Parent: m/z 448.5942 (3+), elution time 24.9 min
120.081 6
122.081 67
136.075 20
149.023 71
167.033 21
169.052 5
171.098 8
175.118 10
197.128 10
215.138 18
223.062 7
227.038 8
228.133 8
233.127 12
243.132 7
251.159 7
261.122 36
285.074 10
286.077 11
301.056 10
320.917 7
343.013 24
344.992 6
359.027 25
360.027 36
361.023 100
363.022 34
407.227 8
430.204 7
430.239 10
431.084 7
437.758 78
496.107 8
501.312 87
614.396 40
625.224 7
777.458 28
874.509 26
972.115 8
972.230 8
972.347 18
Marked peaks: y1 +R (175.118); y4 +PTK (501.312); y4^2 (251.159); y5 +L (614.396); y6 +Y (777.458); y7 +P (874.509); y7^2 (437.758); b2 +EL (243.132); a2 (215.138); Y immonium (136.075)
Likeliest peptide: ELLNPYLPTKR
Probability: 99%
Precursor error: -0.1 ppm; Bond coverage: 6 of 10; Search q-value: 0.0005; Observed mass: 1342.761 Da; Residues whose order the peaks leave open: E1-L2, L3-N4, P8-K10

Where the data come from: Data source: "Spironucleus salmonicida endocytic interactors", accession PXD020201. This sample is of Spironucleus salmonicida origin. Sample details: extract: native anti-HA co-immunoprecipitation eluate. For digestion, trypsin was used. The spectra were recorded on Orbitrap Fusion Lumos.